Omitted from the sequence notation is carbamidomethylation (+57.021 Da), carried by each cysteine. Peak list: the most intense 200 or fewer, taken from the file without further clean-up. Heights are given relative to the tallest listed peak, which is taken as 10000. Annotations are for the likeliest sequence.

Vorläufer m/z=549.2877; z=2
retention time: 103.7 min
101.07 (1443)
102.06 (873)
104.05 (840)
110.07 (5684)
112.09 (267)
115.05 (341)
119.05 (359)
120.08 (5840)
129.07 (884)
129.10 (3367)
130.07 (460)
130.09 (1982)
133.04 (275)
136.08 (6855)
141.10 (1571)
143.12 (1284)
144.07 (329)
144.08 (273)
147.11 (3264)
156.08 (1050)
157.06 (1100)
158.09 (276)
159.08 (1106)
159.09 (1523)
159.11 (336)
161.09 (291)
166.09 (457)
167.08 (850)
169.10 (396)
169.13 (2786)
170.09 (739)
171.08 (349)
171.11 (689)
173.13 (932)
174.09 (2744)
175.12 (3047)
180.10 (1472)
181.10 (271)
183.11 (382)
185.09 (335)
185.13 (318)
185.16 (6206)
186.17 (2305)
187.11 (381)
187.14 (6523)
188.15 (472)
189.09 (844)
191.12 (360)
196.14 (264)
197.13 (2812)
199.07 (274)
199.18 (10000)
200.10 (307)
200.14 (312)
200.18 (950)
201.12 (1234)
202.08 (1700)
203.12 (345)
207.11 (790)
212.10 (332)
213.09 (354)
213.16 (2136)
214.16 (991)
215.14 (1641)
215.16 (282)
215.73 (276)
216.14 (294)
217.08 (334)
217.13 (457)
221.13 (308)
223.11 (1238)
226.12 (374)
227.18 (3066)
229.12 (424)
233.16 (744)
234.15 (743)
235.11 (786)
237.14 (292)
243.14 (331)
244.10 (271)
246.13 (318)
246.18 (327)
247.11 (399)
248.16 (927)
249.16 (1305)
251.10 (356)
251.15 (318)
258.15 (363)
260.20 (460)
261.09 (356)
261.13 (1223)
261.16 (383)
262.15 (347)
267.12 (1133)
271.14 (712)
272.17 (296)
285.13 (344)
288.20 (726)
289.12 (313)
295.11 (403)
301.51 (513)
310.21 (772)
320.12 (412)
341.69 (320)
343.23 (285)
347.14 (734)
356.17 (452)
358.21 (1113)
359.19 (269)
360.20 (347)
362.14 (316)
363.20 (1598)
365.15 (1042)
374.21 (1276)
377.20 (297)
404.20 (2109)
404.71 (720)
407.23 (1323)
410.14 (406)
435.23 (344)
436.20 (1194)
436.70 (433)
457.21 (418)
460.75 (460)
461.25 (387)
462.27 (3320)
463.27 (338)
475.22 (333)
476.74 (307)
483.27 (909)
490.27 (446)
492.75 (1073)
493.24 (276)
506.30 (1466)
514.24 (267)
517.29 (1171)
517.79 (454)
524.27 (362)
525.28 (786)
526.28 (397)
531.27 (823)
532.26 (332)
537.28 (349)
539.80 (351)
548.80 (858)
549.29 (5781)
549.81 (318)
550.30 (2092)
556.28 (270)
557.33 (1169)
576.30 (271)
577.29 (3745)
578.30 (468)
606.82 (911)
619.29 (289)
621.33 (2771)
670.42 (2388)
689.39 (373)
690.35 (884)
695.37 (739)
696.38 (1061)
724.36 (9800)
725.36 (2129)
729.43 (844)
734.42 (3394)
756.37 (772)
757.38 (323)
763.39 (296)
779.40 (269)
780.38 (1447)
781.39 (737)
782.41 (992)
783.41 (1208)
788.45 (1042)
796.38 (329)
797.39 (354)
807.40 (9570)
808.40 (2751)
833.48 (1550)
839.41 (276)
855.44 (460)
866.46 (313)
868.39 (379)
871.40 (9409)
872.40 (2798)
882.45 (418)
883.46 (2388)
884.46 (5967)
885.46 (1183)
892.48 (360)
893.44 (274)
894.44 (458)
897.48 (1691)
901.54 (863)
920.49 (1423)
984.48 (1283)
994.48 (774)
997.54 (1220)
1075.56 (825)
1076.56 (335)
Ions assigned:
- 175.12: y1
- 262.15: y2
- 363.20: y3
- 462.27: y4
- 577.29: y5
- 724.36: y6
- 871.40: y7
- 436.20: y7^2+
- 984.48: y8
- 492.75: y8^2+
- 227.18: b2
- 374.21: b3
- 158.09: y1-NH3
- 807.40: y7-CH4SO
- 404.20: y7-CH4SO^2+
- 920.49: y8-CH4SO
- 460.75: y8-CH4SO^2+
- 310.21: b3-CH4SO
- 199.18: a2
- 517.29: precursor-CH4SO^2+
- 549.29: precursor^2+
- 410.14: int(M[Oxidation]FD)
- 104.05: imm. M
- 112.09: imm. R-NH3
- 120.08: imm. F
- 200.18: a2 isotope
- 404.71: y7-CH4SO^2+ isotope
- 436.70: y7^2+ isotope
- 461.25: y8-CH4SO^2+ isotope
- 463.27: y4 isotope
- 517.79: precursor-CH4SO^2+ isotope
- 578.30: y5 isotope
- 725.36: y6 isotope
- 808.40: y7-CH4SO isotope
- 872.40: y7 isotope
Peptide call: IIM[Oxidation]FDVTSR
Confidence in the match: confident
Modified residues: oxidation on M3; Formula: C48H80N12O15S; Precursor mass error: +2.0 ppm; Share of listed intensity explained: 36%; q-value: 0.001; Measured neutral mass: 1096.561 Da; Specificity: one end was not made by the enzyme; Residues the ladder does not order: none

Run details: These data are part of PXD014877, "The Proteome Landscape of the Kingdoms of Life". Conditions of this sample: organism: Gallus gallus; fraction: high-pH fraction 7. enzyme=trypsin. The mass spectrometer used was Q Exactive, with HCD as the fragmentation method.